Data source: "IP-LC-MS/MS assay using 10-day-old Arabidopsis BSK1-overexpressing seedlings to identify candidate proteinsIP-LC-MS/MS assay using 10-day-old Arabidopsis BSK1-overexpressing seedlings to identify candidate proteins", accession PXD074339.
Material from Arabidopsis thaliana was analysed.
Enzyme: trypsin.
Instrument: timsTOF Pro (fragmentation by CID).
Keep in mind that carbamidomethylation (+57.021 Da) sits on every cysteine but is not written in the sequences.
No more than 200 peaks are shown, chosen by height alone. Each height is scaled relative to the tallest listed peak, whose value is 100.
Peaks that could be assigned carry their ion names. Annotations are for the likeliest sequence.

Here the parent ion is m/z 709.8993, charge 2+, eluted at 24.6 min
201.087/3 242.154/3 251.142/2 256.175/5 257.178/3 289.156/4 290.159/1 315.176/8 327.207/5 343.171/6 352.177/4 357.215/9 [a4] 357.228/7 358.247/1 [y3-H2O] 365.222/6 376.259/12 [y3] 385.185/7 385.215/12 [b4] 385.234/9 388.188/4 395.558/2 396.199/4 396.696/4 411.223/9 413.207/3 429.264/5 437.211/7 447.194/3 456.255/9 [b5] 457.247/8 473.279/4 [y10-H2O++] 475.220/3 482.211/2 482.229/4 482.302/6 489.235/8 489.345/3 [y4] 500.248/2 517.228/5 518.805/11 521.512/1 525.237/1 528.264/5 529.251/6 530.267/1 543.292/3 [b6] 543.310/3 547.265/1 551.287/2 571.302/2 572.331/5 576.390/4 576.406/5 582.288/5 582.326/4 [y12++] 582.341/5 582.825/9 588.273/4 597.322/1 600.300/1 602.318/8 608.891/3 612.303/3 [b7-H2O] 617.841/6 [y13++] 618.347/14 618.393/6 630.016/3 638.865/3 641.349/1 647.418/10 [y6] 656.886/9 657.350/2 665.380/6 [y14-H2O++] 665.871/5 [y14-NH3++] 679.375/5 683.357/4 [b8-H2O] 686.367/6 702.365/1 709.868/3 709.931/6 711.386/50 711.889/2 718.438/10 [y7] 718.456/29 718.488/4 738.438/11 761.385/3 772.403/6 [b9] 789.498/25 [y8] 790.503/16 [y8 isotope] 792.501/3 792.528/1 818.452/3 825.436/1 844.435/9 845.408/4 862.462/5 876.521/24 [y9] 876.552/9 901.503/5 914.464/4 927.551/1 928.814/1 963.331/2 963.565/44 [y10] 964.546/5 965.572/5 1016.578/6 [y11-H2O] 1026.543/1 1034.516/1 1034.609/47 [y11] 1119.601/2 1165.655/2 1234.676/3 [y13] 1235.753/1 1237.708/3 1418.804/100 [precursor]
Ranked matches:
1) ALAEASSAAASITKK	0.99
Modified residues: none | Elemental formula: C60H107N17O22 | Theoretical neutral mass: 1417.7777 Da | Error: +4.5 ppm | Matched intensity: 45% | Bond coverage: 10 of 14 | Precursor neutral mass: 1417.784 Da | Stretches of unproven order: A1-L2, A10-S11, T13-K15